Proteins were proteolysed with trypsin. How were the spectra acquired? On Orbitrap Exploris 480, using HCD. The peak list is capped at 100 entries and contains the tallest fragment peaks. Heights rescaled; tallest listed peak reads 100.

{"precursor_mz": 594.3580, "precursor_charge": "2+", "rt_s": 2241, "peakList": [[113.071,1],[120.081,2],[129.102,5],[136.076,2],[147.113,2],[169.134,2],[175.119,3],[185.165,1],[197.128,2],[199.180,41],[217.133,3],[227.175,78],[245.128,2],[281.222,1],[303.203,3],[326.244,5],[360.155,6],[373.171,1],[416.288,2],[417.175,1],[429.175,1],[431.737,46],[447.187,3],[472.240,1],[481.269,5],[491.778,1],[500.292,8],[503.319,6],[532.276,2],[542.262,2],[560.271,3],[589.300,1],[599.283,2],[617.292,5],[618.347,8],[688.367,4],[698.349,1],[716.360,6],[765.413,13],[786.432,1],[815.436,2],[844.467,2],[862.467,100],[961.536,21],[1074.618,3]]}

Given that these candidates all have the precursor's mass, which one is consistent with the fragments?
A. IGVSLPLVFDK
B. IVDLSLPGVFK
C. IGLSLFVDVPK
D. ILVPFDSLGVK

ILVPFDSLGVK (D). The b and y ions that match come to 2 for A, 2 for B, 2 for C and 13 for D.

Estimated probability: 99%
Marked peaks: [(147.113, "y1"), (303.203, "y3"), (416.288, "y4"), (503.319, "y5"), (618.347, "y6"), (765.413, "y7"), (862.467, "y8"), (431.737, "y8(2+)"), (961.536, "y9"), (481.269, "y9(2+)"), (1074.618, "y10"), (227.175, "b2"), (326.244, "b3"), (129.102, "y1-H2O"), (199.180, "a2"), (169.134, "internal VP-CO"), (197.128, "internal VP"), (217.133, "internal PF-CO"), (245.128, "internal PF"), (360.155, "internal PFD"), (373.171, "internal DSLG"), (447.187, "internal PFDS"), (560.271, "internal PFDSL"), (617.292, "internal PFDSLG"), (120.081, "Imm-F")]